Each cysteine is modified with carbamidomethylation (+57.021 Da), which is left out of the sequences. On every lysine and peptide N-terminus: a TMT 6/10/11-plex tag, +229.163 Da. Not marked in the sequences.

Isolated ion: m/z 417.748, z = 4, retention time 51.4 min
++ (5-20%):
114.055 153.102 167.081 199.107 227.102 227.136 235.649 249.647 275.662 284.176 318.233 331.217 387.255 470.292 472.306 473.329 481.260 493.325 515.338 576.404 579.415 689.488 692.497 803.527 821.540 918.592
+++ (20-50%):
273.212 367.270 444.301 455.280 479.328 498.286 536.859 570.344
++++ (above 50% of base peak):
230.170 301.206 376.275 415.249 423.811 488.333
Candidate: ANT[Phospho]PELKK
P(correct): 99%
Elemental formula: C63[13C]12H130N14[15N]3O22P
Calculated mass: 1666.9628 Da
Matched intensity: 63%
Cleavages seen: 7 of 7
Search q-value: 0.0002
Observed mass: 1666.963 Da
Residues the ladder does not order: none
Assignments: internal PE-28 = 199.11 | internal PE = 227.10 | intact tag = 230.17 | a1 = 273.21 | b1 = 301.21 | y2^2 = 367.27 | y1 = 376.28 | a2 = 387.26 | b2 = 415.25 | y3^2 = 423.81 | y4-18^2 = 479.33 | y4^2 = 488.33 | b3-98 = 498.29 | y5^2 = 536.86

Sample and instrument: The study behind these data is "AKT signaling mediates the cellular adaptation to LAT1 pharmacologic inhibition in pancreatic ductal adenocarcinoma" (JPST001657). Organism(s): Homo sapiens. The study asks how pancreatic cancer cells adapt to pharmacologic inhibition of the amino acid transporter LAT1. MIA PaCa-2 cells were treated with the LAT1 inhibitor JPH203, and a second experiment combined it with the AKT inhibitor MK-2206. Each experiment is one TMT-multiplexed set: the phosphoproteomics set was enriched by IMAC and run as several fractions, and the combination set was run as two runs. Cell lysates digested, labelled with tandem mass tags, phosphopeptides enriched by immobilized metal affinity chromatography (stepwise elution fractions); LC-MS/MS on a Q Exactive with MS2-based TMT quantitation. Peptides were produced with trypsin as the protease. Mass spectrometer used: Q Exactive.